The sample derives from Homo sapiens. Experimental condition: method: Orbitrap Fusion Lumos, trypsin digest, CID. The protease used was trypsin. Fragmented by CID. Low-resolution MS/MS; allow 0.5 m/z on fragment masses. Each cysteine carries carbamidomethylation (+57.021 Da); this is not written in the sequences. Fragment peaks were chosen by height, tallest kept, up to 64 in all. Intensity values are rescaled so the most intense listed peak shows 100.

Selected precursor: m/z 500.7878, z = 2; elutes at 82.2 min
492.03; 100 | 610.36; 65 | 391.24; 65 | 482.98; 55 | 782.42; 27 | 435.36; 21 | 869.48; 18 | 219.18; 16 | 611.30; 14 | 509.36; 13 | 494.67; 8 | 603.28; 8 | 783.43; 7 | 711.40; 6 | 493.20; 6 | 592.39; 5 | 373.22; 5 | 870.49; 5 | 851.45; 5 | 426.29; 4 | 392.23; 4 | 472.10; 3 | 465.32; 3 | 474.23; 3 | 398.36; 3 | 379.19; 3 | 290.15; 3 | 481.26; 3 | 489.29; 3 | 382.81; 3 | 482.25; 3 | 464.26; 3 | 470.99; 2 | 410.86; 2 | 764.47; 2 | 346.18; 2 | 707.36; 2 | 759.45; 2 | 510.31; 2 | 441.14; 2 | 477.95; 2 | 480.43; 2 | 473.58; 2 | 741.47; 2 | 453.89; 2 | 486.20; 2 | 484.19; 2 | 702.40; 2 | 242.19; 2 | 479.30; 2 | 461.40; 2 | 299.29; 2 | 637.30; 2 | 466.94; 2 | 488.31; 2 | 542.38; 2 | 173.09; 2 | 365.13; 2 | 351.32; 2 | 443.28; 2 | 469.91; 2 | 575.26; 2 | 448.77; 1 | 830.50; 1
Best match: IQGPLTTASL [confident]
Chemical formula: C44H77N11O15; Monoisotopic mass: 999.5601 Da; Mass error: +1.0 ppm; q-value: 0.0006; Taxon: Homo sapiens; Specificity: one end was not made by the enzyme; Order not fixed by the main ion series: I1-Q2, G3-L5
Assigned peaks: 219.18 y2 | 290.15 y3 | 373.22 y4-H2O | 379.19 b4-NH3 | 391.24 y4 | 392.23 y4 iso1 | 474.23 y5-H2O | 492.03 p-H2O^2 | 509.36 b5 | 510.31 b5 iso1 | 592.39 b6-H2O | 610.36 b6 | 611.30 b6 iso1 | 711.40 b7 | 741.47 y8-H2O | 759.45 y8 | 764.47 b8-H2O | 782.42 b8 | 783.43 b8 iso1 | 851.45 b9-H2O | 869.48 b9